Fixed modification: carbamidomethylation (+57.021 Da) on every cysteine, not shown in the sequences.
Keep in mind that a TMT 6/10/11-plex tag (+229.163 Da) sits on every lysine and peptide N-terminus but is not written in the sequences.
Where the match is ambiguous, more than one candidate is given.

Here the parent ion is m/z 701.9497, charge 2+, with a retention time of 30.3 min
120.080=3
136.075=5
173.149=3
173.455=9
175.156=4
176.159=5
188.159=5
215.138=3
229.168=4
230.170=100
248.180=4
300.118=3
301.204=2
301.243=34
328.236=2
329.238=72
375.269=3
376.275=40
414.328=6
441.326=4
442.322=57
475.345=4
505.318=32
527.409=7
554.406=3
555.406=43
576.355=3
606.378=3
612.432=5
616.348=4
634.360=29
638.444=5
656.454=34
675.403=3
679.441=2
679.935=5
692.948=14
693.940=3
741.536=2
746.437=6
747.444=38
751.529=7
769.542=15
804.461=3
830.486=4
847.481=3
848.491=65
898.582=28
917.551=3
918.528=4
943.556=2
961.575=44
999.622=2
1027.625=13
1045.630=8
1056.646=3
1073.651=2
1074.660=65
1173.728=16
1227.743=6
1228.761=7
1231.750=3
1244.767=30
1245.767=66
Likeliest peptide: VLLTLEEK, confident
Modifications: only the fixed ones
Monoisotopic mass: 1401.8849 Da
Error: -0.0 ppm
Share of listed intensity explained: 76%
Observed mass: 1401.885 Da
Residues the ladder does not order: none
Peak identities:
  376.275 y(1)
  505.318 y(2)
  634.360 y(3)
  747.444 y(4)
  848.491 y(5)
  961.575 y(6)
  1074.660 y(7)
  329.238 b(1)
  442.322 b(2)
  555.406 b(3)
  656.454 b(4)
  769.542 b(5)
  898.582 b(6)
  1027.625 b(7)
  616.348 y(3)-H2O
  830.486 y(5)-H2O
  943.556 y(6)-H2O
  1056.646 y(7)-H2O
  638.444 b(4)-H2O
  751.529 b(5)-H2O
  301.243 a(1)
  414.328 a(2)
  527.409 a(3)
  999.622 a(7)
  692.948 prec-H2O^2
  215.138 LT internal
  230.170 intact tag

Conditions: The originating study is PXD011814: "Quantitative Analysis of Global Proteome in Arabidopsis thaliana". The sample originates from Arabidopsis thaliana. Recorded for this sample: material: seedling. Enzyme used for proteolysis: trypsin. Acquisition details: instrument Q Exactive, fragmentation HCD.